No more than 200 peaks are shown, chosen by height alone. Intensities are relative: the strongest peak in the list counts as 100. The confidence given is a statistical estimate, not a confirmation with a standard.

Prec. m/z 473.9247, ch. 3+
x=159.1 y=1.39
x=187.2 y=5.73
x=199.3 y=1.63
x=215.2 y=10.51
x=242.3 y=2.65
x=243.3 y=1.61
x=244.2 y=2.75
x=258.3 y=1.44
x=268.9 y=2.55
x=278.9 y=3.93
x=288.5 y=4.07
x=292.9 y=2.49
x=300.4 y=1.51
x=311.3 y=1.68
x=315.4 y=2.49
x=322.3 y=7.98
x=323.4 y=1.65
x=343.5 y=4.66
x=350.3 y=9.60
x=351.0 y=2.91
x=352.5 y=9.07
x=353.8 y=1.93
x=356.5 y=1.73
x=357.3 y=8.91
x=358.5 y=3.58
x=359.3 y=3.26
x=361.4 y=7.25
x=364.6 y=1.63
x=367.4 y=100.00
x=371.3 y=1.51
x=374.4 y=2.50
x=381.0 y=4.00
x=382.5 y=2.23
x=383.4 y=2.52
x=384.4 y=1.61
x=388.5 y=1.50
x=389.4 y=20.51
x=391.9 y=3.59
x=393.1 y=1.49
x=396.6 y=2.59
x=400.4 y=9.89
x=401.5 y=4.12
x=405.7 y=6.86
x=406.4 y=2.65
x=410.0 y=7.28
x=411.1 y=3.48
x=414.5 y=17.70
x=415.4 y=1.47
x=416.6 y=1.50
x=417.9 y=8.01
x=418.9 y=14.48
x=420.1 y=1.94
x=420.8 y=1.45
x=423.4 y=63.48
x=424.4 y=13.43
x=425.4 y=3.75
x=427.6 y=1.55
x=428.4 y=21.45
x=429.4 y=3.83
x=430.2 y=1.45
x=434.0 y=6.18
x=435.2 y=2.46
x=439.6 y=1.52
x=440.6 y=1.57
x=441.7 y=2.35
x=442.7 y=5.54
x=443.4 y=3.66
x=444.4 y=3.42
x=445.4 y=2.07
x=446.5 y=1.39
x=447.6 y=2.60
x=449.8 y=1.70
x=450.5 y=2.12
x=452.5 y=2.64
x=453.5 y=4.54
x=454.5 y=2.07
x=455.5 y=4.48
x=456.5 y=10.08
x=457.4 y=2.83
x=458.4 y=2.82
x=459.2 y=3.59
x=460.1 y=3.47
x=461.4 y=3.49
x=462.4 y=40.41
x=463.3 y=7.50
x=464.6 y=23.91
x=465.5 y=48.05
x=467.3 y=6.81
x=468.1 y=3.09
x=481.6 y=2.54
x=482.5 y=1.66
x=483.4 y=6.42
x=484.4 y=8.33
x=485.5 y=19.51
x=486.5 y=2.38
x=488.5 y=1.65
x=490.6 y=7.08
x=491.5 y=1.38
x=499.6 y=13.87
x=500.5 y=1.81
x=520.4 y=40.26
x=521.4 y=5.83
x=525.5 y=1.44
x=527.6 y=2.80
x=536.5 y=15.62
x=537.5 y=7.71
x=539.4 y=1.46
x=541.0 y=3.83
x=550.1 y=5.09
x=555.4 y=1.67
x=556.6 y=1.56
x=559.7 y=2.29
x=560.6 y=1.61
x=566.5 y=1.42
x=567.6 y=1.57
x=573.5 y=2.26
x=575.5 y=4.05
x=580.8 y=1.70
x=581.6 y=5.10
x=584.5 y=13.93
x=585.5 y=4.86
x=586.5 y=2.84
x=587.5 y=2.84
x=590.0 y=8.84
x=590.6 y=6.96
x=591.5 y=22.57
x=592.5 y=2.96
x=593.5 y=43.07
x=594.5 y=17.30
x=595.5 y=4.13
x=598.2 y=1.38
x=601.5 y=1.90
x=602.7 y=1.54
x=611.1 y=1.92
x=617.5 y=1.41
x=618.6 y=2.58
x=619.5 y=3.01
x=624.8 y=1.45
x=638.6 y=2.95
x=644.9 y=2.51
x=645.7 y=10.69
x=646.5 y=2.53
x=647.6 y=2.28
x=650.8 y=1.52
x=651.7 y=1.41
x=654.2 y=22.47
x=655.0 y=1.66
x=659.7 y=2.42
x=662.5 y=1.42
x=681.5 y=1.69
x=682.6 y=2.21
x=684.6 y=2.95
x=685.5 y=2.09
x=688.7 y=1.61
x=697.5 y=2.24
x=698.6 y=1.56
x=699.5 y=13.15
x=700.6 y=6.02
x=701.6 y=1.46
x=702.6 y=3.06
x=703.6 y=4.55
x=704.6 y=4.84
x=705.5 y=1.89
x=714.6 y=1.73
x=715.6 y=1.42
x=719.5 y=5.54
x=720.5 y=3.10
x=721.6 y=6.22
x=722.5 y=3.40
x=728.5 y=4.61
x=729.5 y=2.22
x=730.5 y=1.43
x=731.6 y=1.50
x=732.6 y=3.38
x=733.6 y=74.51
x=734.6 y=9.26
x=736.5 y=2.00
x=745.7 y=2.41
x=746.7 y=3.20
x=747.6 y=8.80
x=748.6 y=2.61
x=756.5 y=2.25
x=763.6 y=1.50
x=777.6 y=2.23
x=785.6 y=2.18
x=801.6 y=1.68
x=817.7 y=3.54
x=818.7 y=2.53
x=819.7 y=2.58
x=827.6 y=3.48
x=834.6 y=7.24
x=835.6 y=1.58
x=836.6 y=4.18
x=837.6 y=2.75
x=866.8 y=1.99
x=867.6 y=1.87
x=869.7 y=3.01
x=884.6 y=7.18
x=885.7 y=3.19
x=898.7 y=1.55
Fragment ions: {"322.3": "y2 +FR", "423.4": "y3 +T", "536.5": "y4 +L", "593.5": "y5 +G", "721.6": "y6 +Q", "836.6": "y7 +D", "418.9": "y7++", "590.0": "y10++ +NEV", "654.2": "y11++ +K", "485.5": "b4", "584.5": "b5 +V", "699.5": "b6 +D", "350.3": "b6++", "827.6": "b7 +Q", "414.5": "b7++", "884.6": "b8 +G", "499.6": "b9++ +L", "352.5": "y6-H2O++", "424.4": "y3 isotope", "486.5": "b4 isotope", "585.5": "b5 isotope", "594.5": "y5 isotope", "700.6": "b6 isotope", "722.5": "y6 isotope", "837.6": "y7 isotope", "885.7": "b8 isotope"}
Interpretation: IKNEVDQGLTFR
Match confidence: almost certain, 99%
Share of listed intensity explained: 27%
Bond coverage: 9 of 11
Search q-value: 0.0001
Observed mass: 1418.752 Da

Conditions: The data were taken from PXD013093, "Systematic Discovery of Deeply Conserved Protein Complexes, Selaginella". The origin of the sample is Selaginella moellendorffii. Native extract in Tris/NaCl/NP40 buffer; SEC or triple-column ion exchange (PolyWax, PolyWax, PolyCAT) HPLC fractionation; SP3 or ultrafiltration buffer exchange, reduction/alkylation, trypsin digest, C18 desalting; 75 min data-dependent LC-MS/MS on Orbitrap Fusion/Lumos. Recorded for this sample: run type: fraction series; material: green tissue; extract: native protein extract, size exclusion chromatography; fraction: SEC fraction 20. The protein sample was treated with trypsin for digestion. Spectra from Orbitrap Fusion Lumos. Fragment tolerance: 0.5 m/z.